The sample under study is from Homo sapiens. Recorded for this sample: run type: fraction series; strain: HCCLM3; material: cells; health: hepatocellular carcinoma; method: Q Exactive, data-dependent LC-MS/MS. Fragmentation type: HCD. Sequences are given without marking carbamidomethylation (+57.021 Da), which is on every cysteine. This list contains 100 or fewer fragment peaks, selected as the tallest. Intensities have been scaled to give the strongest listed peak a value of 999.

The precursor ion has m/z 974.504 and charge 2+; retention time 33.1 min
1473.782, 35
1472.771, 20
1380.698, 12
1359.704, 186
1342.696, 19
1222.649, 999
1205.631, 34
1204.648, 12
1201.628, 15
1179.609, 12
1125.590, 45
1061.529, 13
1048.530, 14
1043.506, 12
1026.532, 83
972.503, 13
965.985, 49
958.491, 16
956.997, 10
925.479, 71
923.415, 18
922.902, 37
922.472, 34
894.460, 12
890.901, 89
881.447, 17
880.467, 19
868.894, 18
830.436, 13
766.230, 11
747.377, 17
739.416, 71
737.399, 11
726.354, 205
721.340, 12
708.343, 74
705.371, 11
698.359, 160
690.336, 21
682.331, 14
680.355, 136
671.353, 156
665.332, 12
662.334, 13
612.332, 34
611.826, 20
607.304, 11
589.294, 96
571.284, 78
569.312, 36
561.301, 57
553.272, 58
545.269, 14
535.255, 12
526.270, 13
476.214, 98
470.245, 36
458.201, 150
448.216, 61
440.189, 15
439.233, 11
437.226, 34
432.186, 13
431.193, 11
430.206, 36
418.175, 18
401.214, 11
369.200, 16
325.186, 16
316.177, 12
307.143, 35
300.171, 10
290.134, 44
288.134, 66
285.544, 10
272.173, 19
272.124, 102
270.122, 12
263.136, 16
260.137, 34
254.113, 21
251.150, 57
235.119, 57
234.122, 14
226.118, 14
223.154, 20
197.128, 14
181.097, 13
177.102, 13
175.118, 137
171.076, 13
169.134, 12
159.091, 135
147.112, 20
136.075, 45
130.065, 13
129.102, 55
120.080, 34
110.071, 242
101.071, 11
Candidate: STTWLHPVTGEAVVTGHR
Confidence: 99%
Mods: none | Source protein: Pleckstrin homology domain-containing family A member 5 (PLEKHA5, Q9HAU0) | Location: 35-52 | Observed mass: 1946.993 Da | Residues the ladder does not order: S1-T2, G10-E11, A12-V13, G16-H17
Peak annotations: y1 = 175.118; y3 = 369.200; y4 = 470.245; y5 = 569.312; y7 = 739.416; y9 = 925.479; y10 = 1026.532; y11 = 1125.590; y12 = 1222.649; y12++ = 611.826; y13 = 1359.704; y13++ = 680.355; y16++ = 880.467; b3 = 290.134; b4 = 476.214; b5 = 589.294; b6 = 726.354; b8 = 922.472; y12-H2O = 1204.648; y12-NH3 = 1205.631; y13-H2O++ = 671.353; b2-H2O = 171.076; b3-H2O = 272.124; b4-H2O = 458.201; b5-H2O = 571.284; b6-H2O = 708.343; a4 = 448.216; a5 = 561.301; a6 = 698.359; prec-NH3++ = 965.985; int. PV-CO = 169.134; int. PV = 197.128; int. LH-CO = 223.154; int. HP = 235.119; int. LH = 251.150; int. TW-CO = 260.137; int. TW-H2O = 270.122; int. WL-CO = 272.173; int. TW = 288.134; int. WL = 300.171; int. TWL = 401.214; int. WLH = 437.226; immonium H = 110.071; immonium W = 159.091